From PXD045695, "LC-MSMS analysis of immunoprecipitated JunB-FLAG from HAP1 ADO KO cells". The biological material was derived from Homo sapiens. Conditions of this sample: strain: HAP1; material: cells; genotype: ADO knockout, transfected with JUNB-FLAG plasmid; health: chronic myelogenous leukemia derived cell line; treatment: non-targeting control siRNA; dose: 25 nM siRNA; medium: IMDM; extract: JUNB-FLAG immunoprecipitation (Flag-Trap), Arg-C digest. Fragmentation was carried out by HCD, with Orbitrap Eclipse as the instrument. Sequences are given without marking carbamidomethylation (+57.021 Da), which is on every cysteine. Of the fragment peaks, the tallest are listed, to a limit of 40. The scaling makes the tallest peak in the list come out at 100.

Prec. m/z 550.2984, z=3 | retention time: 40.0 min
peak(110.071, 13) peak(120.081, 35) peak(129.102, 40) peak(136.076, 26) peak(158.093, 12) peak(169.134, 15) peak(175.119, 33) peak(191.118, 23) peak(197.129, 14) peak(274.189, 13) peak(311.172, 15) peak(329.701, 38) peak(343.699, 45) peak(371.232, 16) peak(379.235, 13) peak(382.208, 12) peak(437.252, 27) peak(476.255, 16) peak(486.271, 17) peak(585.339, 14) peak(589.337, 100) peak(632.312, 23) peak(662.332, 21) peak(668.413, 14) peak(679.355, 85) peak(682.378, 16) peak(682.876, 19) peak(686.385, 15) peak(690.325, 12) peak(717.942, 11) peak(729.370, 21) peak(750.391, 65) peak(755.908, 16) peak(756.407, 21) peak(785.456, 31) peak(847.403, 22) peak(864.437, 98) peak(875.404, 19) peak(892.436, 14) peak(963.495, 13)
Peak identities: 120.081 imm F | 136.076 imm Y | 158.093 y1-NH3 | 169.134 internal PV-CO | 175.119 y1 | 191.118 a2 | 197.129 internal PV | 274.189 y2 | 311.172 internal PVN | 343.699 b6^2 | 371.232 internal KEL | 382.208 internal PVNA | 437.252 y3 | 476.255 b4 | 589.337 b5 | 662.332 y5-NH3 | 679.355 y5 | 686.385 b6 | 750.391 y6 | 785.456 b7 | 847.403 y7-NH3 | 864.437 y7
Match: AFKELPVNAQNYVR, 99%
PTMs: none
Formula: C75H117N21O21
Calculated mass: 1647.8733 Da
Measured neutral mass: 1647.873 Da
Stretches of unproven order: A1-E4, Q10-N11